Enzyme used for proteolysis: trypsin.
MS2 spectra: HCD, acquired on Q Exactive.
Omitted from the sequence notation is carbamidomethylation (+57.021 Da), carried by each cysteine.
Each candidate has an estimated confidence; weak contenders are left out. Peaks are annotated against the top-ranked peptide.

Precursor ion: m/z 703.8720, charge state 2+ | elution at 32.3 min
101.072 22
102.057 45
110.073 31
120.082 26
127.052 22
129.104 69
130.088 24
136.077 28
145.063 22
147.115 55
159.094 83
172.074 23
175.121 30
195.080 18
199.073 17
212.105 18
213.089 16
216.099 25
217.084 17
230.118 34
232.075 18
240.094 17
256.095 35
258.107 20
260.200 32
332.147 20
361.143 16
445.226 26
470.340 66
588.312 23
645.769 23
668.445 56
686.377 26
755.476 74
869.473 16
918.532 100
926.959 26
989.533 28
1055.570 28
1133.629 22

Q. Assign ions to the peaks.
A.
  101.072 imm. Q
  102.057 imm. E
  127.052 b2-H2O+
  129.104 y1-H2O+
  130.088 y1-NH3+
  136.077 imm. Y
  145.063 b2+
  147.115 y1+
  199.073 SE-H2O internal
  216.099 SQ internal
  217.084 SE internal
  256.095 b3-H2O+
  260.200 y2+
  361.143 b4+
  470.340 y4+
  668.445 y6+
  755.476 y7+
  918.532 y8+
  1133.629 y10+

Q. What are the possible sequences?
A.
#1 GSESQYSPTPLLK (confident, 99%)